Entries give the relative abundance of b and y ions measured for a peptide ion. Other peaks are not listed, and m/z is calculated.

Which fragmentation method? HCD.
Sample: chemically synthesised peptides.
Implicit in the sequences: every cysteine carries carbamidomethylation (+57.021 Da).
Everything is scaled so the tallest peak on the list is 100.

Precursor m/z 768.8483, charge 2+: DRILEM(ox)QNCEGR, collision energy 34
175.119	44	y1
232.140	100	y2
272.135	38	b2
361.183	9	y3
385.219	11	b3
498.303	22	b4
508.745	6	b8 2+
521.214	9	y4
627.346	61	b5
635.257	18	y5
711.335	83	y11 2+
763.315	21	y6
774.381	5	b6
902.440	7	b7
910.351	13	y7
1039.393	11	y8
1152.477	14	y9
1305.556	5	b10

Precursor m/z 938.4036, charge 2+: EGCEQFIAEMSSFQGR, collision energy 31
175.119	18	y1
187.071	1	b2
232.140	9	y2
347.102	15	b3
360.199	6	y3
476.145	6	b4
507.267	7	y4
594.299	12	y5
604.203	6	b5
681.331	22	y6
751.272	9	b6
812.372	31	y7
864.356	3	b7
935.393	1	b8
941.415	37	y8
1012.452	100	y9
1064.435	1	b9
1125.536	48	y10
1272.604	33	y11
1400.663	9	y12
1529.705	4	y13

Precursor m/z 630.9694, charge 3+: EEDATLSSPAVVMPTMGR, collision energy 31
175.119	10	y1
259.092	2	b2
281.144	19	y5 2+
346.665	5	y6 2+
363.181	4	y3
464.229	9	y4
561.281	100	y5
692.322	38	y6
791.390	29	y7
890.459	8	y8
961.496	4	y9
1100.511	4	b11
1199.579	2	b12

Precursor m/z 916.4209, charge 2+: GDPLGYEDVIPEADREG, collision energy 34
173.056	1	b2
270.108	17	b3
361.183	22	y3
383.193	6	b4
440.214	11	b5
476.210	4	y4
547.247	15	y5
603.277	10	b6
676.290	4	y6
732.320	3	b7
773.342	100	y7
847.347	2	b8
886.427	26	y8
946.415	5	b9
985.495	21	y9
1059.499	1	b10
1100.522	23	y10
1229.564	26	y11
1392.628	13	y12
1449.649	36	y13
1562.733	4	y14
1659.786	1	y15

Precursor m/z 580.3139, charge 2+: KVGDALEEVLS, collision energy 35
106.050	14	y1
219.134	51	y2
228.171	2	b2
285.192	1	b3
292.674	1	b6 2+
318.202	1	y3
357.195	6	b7 2+
400.219	7	b4
421.716	13	b8 2+
471.251	12	b9 2+
471.256	12	b5
584.340	23	b6
713.383	29	b7
842.425	100	b8
941.494	81	b9
1054.578	3	b10

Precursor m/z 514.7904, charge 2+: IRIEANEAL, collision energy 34
132.102	35	y1
203.139	18	y2
256.663	1	b4 2+
270.192	6	b2
292.182	1	b5 2+
332.182	1	y3
349.203	7	b6 2+
383.277	2	b3
413.725	11	b7 2+
449.243	1	b8 2+
512.319	18	b4
583.356	20	b5
697.399	60	b6
826.442	100	b7
897.479	25	b8
915.489	1	y8

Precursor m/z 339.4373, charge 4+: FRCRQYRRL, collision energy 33
132.102	20	y1
152.592	11	b2 2+
288.203	65	y2
304.177	72	b2
310.658	87	b4 2+
351.191	100	y7 3+
356.515	53	b7 3+
368.217	82	y5 2+
374.687	47	b5 2+
456.219	82	b6 2+
534.269	35	b7 2+
620.309	17	b4

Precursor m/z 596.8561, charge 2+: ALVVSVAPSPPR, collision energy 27
175.119	2	y1
185.128	34	b2
284.197	55	b3
369.224	7	y3
383.265	13	b4
470.297	10	b5
553.309	100	y5
569.366	6	b6
624.346	72	y6
640.403	5	b7
723.415	30	y7
810.447	83	y8
909.515	55	y9
1008.584	8	y10

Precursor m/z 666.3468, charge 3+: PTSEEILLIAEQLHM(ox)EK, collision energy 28
147.113	20	y1
199.108	56	b2
276.155	5	y2
286.140	11	b3
401.200	5	y6 2+
415.182	15	b4
423.191	26	y3
465.721	7	y7 2+
501.240	21	y8 2+
544.225	16	b5
557.782	20	y9 2+
560.250	43	y4
614.324	22	y10 2+
657.309	45	b6
670.866	20	y11 2+
673.334	21	y5
727.408	11	y12 2+
770.393	56	b7
791.929	12	y13 2+
801.392	13	y6
856.450	18	y14 2+
861.443	5	b15 2+
883.477	40	b8
899.966	100	y15 2+
930.435	28	y7
950.490	62	y16 2+
996.561	13	b9
1114.556	23	y9
1227.640	11	y10

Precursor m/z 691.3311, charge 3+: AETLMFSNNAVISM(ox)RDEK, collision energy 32
147.113	100	y1
201.087	93	b2
276.155	20	y2
302.135	46	b3
547.283	17	y4
646.817	21	y11 2+
690.333	51	y12 2+
763.867	97	y13 2+
781.351	48	y6
829.387	87	y14 2+
885.929	33	y15 2+
894.435	68	y7
936.453	35	y16 2+
993.503	37	y8
1178.551	14	b11
1178.583	14	y10
1379.658	15	y12

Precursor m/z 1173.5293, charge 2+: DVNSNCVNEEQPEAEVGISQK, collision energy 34
147.113	11	y1
215.103	15	b2
275.171	13	y2
329.146	18	b3
362.203	68	y3
416.178	9	b4
475.287	12	y4
530.221	13	b5
532.309	93	y5
631.377	48	y6
690.251	24	b6
760.420	22	y7
789.320	5	b7
831.457	23	y8
960.500	5	y9
1032.405	3	b9
1057.552	100	y10
1161.448	3	b10
1185.611	7	y11
1314.654	8	y12
1443.696	4	y13
1557.739	3	y14

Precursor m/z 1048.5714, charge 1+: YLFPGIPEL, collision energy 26
277.155	19	b2
358.197	89	y3
424.223	12	b3
471.281	5	y4
578.297	29	b5
625.356	95	y6
691.381	100	b6
772.424	25	y7
917.477	31	b8

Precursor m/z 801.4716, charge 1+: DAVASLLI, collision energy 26
187.071	6	b2
245.186	16	y2
286.140	44	b3
357.177	48	b4
358.270	3	y3
444.209	46	b5
445.302	6	y4
516.339	6	y5
557.293	100	b6
615.408	3	y6
670.377	74	b7